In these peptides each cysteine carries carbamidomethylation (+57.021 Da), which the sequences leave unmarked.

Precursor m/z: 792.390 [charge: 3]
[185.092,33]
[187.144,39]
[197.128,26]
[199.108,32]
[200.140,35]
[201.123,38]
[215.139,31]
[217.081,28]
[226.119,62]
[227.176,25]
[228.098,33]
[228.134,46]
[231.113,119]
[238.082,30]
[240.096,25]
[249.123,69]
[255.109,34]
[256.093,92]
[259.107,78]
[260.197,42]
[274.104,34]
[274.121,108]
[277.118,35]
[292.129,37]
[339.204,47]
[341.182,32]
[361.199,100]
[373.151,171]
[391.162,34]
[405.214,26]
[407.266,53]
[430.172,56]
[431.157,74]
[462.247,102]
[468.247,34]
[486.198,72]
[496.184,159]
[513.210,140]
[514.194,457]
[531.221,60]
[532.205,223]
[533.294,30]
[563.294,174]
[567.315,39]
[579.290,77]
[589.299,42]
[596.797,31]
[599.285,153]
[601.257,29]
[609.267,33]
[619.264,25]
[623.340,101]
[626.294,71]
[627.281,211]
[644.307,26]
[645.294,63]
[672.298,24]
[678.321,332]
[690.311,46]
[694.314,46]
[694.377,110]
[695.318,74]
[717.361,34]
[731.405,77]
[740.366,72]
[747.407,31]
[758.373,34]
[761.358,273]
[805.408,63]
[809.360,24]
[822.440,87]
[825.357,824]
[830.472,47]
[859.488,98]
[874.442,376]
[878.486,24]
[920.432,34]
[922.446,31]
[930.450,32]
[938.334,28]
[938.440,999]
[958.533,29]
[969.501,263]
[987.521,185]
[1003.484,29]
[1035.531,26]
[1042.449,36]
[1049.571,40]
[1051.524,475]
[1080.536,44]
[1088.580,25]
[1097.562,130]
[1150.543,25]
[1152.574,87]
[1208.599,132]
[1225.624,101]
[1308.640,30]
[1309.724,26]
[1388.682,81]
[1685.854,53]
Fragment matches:
| m/z | ion |
|---|---|
| 260.197 | y2 +IK |
| 407.266 | y3 +F |
| 623.340 | y5 +SE |
| 694.377 | y6 +A |
| 822.440 | y7 +Q |
| 969.501 | y8 +F |
| 1097.562 | y9 +Q |
| 1225.624 | y10 +Q |
| 1388.682 | y11 +Y |
| 1685.854 | y14 +PSL |
| 277.118 | b2 +EF |
| 391.162 | b3 +N |
| 690.311 | b6 +LDA |
| 1150.543 | b10 |
| 805.408 | y7-NH3 |
| 1080.536 | y9-NH3 |
| 1208.599 | y10-NH3 |
| 259.107 | b2-H2O |
| 373.151 | b3-H2O |
| 601.257 | b5-H2O |
| 672.298 | b6-H2O |
| 249.123 | a2 |
ID: EFNLDAPSLYQQFQASEFIK
Confidence in the match: secure
Chemical formula: C110H159N25O34
Matched intensity: 18%
Backbone bonds with an ion: 12 of 19
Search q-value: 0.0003
Source protein: Transcription initiation factor TFIID subunit 8 (TAF8, Q03750)
Observed mass: 2374.148 Da

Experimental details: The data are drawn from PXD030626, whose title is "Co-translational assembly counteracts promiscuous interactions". Species sampled: Saccharomyces cerevisiae. Sample conditions: material: affinity pull-down eluate. Proteolysis was carried out with trypsin. Measured on Orbitrap Fusion Lumos. The peak lists were processed by MaxQuant, which moves fragments of known charge to their 1+ m/z.